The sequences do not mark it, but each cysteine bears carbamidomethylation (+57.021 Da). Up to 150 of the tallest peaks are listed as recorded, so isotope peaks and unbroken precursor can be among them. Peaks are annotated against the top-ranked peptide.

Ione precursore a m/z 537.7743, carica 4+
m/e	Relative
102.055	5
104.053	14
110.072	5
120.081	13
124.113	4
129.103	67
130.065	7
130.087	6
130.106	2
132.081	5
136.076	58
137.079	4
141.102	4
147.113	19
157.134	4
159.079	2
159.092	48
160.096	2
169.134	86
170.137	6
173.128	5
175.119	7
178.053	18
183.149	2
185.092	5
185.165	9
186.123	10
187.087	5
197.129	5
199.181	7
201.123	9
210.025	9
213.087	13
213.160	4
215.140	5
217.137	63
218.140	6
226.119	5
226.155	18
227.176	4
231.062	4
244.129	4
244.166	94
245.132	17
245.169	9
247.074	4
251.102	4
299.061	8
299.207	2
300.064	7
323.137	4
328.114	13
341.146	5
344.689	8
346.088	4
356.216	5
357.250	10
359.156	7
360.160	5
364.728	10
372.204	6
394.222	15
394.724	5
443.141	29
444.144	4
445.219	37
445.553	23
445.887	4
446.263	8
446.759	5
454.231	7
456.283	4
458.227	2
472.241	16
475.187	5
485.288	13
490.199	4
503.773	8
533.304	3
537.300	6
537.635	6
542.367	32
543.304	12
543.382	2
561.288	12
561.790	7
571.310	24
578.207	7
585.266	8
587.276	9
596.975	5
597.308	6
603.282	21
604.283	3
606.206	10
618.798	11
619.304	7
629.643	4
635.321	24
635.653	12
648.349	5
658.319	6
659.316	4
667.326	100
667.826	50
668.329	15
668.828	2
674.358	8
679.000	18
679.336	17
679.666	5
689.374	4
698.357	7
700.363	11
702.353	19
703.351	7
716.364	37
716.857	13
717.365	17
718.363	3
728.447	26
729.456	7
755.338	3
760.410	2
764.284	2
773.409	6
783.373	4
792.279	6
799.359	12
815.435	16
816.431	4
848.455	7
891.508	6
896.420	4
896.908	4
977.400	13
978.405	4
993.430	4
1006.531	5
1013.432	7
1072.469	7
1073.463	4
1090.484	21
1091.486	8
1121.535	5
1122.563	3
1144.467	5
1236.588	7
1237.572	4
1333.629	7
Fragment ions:
104.053 → imm(M)
129.103 → y_1-H2O
130.087 → y_1-NH3
130.106 → y_1-H2O isotope
136.076 → imm(Y)
137.079 → imm(Y) isotope
147.113 → y_1
159.092 → imm(W)
160.096 → imm(W) isotope
169.134 → int VP-CO
170.137 → int VP-CO isotope
185.092 → int PD-CO
185.165 → int LV-CO
186.123 → int GK
197.129 → int VP
213.087 → int PD
213.160 → int LV
217.137 → a_2
218.140 → a_2 isotope
226.155 → y_2-H2O
231.062 → int DD
244.129 → int DK
244.166 → y_2
245.132 → b_2
245.169 → y_2 isotope
247.074 → int MD
299.207 → int GKI
328.114 → int PDD
346.088 → int DDD
356.216 → y_6-NH3++
357.250 → y_3
359.156 → int DDK
364.728 → y_6++
372.204 → int WGK
443.141 → int PDDD
444.144 → int PDDD isotope
445.219 → y_11+++
445.553 → y_11+++ isotope
445.887 → y_11+++ 2nd isotope
446.263 → y_7++
456.283 → int DKLV
472.241 → int DDKL
475.187 → b_4
485.288 → int WGKI
490.199 → int MDDK
503.773 → y_8++
542.367 → y_5
561.288 → y_9++
561.790 → y_9++ isotope
585.266 → b_5-H2O
596.975 → y_15+++
597.308 → y_15+++ isotope
603.282 → b_5
604.283 → b_5 isotope
606.206 → int PDDDY
618.798 → y_10++
619.304 → y_10++ isotope
635.321 → y_16+++
635.653 → y_16+++ isotope
658.319 → y_11-H2O++
667.326 → y_11++
667.826 → y_11++ isotope
668.329 → y_11++ 2nd isotope
668.828 → y_11++ 3rd isotope
679.000 → y_17+++
679.336 → y_17+++ isotope
679.666 → y_17+++ 2nd isotope
698.357 → b_6-H2O
716.364 → b_6
716.857 → y_12++
717.365 → y_12++ isotope
728.447 → y_6
729.456 → y_6 isotope
773.409 → y_13++
792.279 → int PDDDYW
815.435 → b_7
816.431 → b_7 isotope
891.508 → y_7
896.420 → b_15++
1006.531 → y_8
1236.588 → y_10
1333.629 → y_11
Potential peptides:
- LMDDKLVPDDDYWGKIPK	confident, 99%
Matched intensity: 75% | Protein's organism: Homo sapiens

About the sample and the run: Organism(s): Homo sapiens. Recorded for this sample: strain: HUVEC; material: endothelial cell lysate immunoprecipitate; treatment: untreated; time: 0 min; method: nanoLC-MS/MS Q Exactive, label-free DDA. The proteins underwent trypsin digestion. The experiment used HCD for fragmentation.